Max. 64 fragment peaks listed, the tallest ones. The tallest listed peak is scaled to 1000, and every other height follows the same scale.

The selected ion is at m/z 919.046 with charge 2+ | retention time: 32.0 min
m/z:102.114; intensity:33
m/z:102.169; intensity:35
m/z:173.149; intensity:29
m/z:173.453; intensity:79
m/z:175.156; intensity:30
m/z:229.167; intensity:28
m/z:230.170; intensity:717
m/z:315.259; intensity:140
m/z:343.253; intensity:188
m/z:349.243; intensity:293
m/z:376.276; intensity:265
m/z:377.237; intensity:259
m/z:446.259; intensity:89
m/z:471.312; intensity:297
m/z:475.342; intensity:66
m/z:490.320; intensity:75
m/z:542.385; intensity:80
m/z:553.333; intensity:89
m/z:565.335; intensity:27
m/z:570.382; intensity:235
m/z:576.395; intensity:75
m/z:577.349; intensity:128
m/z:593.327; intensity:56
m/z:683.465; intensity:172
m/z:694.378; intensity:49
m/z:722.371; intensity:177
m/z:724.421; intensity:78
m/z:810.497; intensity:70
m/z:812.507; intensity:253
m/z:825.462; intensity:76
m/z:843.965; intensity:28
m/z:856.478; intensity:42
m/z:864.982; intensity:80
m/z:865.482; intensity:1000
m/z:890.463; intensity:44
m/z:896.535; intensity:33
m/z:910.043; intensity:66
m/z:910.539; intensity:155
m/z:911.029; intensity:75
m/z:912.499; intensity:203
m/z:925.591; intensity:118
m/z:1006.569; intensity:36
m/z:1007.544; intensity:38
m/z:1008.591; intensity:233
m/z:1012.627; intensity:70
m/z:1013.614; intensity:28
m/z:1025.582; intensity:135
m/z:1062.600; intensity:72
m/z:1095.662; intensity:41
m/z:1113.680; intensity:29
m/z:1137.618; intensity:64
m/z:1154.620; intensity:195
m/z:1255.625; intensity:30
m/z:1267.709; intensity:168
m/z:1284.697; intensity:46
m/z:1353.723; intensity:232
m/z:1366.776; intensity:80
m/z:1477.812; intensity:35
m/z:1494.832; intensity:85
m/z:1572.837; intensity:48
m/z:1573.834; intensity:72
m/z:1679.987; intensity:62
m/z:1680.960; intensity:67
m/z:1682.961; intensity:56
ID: [TMT6plex]-IQVIELSTFSNK[TMT6plex], 99%
Modified residues: a TMT 6/10/11-plex tag on the N-terminus and a TMT 6/10/11-plex tag on K12
Calculated mass: 1836.0762 Da
Cleavages seen: 11 of 11
Source protein: Ribosomal RNA small subunit methyltransferase G (At2g45990, A0A178W200)
Location: 255-266
Precursor neutral mass: 1836.077 Da
Residues whose order the peaks leave open: none
Annotated peaks:
ion	m/z
whole tag	230.170
a(1)	315.259
b(1)	343.253
y(1)	376.276
b(2)	471.312
y(2)	490.320
a(3)	542.385
b(3)	570.382
y(3)	577.349
b(4)	683.465
y(4)	724.421
b(5)	812.507
y(5)	825.462
precursor-H2O 2+	910.043
precursor-NH3 2+	910.539
y(6)	912.499
b(6)	925.591
b(7)	1012.627
y(7)	1025.582
b(8)-H2O	1095.662
b(8)	1113.680
y(8)	1154.620
y(9)	1267.709
y(10)	1366.776
y(11)-NH3	1477.812
y(11)	1494.832

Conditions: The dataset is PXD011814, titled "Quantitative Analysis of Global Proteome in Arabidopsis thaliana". The biological material was derived from Arabidopsis thaliana. Sample details: material: seedling. The digest was prepared with trypsin. MS2 spectra: HCD, acquired on Q Exactive.